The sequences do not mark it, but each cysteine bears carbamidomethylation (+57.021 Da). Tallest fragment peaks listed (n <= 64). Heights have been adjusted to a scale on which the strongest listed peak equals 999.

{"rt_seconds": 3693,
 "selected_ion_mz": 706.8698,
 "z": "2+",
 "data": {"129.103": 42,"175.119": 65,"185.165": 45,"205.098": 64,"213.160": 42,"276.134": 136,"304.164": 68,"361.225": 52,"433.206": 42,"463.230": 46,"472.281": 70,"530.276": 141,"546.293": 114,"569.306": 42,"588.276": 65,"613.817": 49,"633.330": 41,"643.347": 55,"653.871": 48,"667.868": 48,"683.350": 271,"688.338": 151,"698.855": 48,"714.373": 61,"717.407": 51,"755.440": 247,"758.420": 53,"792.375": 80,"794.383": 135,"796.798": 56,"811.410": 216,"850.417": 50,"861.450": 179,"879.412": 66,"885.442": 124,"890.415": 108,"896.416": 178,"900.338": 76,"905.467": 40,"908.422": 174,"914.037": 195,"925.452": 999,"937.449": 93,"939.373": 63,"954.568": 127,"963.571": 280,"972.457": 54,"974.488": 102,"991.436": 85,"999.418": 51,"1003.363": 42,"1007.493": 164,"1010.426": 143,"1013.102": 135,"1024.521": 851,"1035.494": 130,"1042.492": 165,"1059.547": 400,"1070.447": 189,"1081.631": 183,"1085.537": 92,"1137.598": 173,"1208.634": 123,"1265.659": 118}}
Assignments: 175.119 is y1 +R, 304.164 is y2 +E, 433.206 is y3 +E, 546.293 is y4 +L, 683.350 is y5 +H, 811.410 is y6 +Q, 925.452 is y7 +N, 463.230 is y7++, 1024.521 is y8 +V, 1137.598 is y9 +L, 569.306 is y9++, 1208.634 is y10 +A, 1265.659 is y11 +G, 633.330 is y11++, 205.098 is b2 +FG, 276.134 is b3 +A, 794.383 is y6-NH3, 908.422 is y7-NH3, 1007.493 is y8-NH3, 850.417 is b8-NH3, 185.165 is internal LV-CO, 213.160 is internal LV
Match: FGALVNQHLEER
Confidence in the match: secure, 99%
Modifications: none; Chemical formula: C62H97N19O19; Calculated mass: 1411.7208 Da; Error: +3.0 ppm; Matched intensity: 46%; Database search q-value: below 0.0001; Protein: Putative collagen alpha-1(III) chain, related protein (BN1205_097300, A0A125YIJ7); Protein positions: 998-1009; Protein's organism: Toxoplasma gondii; Stretches of unproven order: none

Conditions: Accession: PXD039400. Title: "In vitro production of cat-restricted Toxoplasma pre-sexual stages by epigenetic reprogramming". Species in the dataset: Homo sapiens and Toxoplasma gondii RH. Experimental condition: strain: RH AP2XII-1 mAID / AP2XI-2 mAID; material: infected human foreskin fibroblast cells; genotype: AP2XII-1 and AP2XI-2 conditional double knockdown (auxin-inducible degron); treatment: indole-3-acetic acid (AP2 depletion); time: 48 h; medium: DMEM with 10% fetal bovine serum. Digestion was done with trypsin. Run on Q Exactive HF.